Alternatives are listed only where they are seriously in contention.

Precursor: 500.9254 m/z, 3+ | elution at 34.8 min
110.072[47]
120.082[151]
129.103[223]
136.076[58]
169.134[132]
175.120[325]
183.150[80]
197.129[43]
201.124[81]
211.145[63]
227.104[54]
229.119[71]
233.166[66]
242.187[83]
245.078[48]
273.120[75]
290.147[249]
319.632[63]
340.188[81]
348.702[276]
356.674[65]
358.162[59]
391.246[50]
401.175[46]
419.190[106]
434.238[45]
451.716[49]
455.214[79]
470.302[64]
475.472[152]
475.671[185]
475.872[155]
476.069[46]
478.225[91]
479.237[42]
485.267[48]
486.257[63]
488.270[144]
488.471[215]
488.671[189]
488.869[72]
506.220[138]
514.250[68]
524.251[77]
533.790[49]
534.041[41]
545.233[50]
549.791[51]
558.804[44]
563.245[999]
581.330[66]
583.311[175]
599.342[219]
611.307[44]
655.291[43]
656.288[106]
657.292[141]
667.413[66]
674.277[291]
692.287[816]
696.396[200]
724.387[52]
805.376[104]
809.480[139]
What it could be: {"IKIDEPLEGSEDR": "99%"}
PTMs: none; Formula: C63H105N17O25; Calculated mass: 1499.7468 Da; Intensity explained: 62%; Neutral mass: 1499.754 Da; Order not fixed by the main ion series: I1-K2, I3-D4
Marked peaks:
| m/z | ion |
|---|---|
| 563.245 | y_5+ |
| 692.287 | y_6+ |
| 175.120 | y_1+ |
| 674.277 | y_6-H2O+ |
| 348.702 | b_6++ |
| 290.147 | y_2+ |
| 599.342 | b_5+ |
| 696.396 | b_6+ |
| 809.480 | b_7+ |
| 506.220 | y_4+ |
| 169.134 | b_3-H2O++ |
| 419.190 | y_3+ |
| 805.376 | y_7+ |
| 242.187 | b_2+ |
| 340.188 | b_6-NH3++ |
| 201.124 | int(ID-CO) |
| 183.150 | int(PL-CO) |
| 455.214 | int(IDEP) |
| 273.120 | y_2-NH3+ |
| 229.119 | int(ID) |
| 581.330 | b_5-H2O+ |
| 470.302 | b_4+ |
| 211.145 | int(PL) |
| 486.257 | int(KIDE) |
| 358.162 | int(IDE) |
| 227.104 | int(EP) |
| 545.233 | y_5-H2O+ |
| 451.716 | y_8++ |
| 245.078 | int(DE) |

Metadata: The sample was prepared from Homo sapiens. Precursors were fragmented using HCD.